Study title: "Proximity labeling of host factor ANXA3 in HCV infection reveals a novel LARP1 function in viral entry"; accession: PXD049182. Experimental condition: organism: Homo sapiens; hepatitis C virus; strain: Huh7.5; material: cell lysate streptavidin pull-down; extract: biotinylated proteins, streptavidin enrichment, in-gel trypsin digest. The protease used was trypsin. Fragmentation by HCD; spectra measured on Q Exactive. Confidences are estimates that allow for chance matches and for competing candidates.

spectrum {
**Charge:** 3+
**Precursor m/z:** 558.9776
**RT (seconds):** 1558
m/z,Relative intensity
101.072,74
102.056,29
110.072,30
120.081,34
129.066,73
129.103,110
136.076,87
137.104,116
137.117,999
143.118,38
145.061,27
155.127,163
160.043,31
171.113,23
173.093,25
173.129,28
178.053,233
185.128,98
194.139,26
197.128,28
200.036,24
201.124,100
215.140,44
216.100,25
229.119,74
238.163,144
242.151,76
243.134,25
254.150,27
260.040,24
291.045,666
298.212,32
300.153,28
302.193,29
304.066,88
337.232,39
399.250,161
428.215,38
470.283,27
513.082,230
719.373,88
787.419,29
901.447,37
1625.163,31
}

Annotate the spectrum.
{"y1-H2O": 137.12, "y1": 155.13, "y3": 399.25, "b2": 238.16, "y13^2": 719.37, "b3": 337.23, "y8": 901.45, "imm F": 120.08, "imm E": 102.06, "y2": 302.19, "y7": 787.42, "y4": 470.28}

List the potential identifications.
TK(+8)VEATK(+8)NETSAPFK(+8)
Confidence: very high

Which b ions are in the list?
b2 and b3.

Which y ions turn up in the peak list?
y1, y2, y3, y4, y7, y8 and y13.

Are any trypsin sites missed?
Count: 0.

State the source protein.
Bifunctional glutamate/proline--tRNA ligase (EPRS1, P07814, Homo sapiens), residues 719 to 733.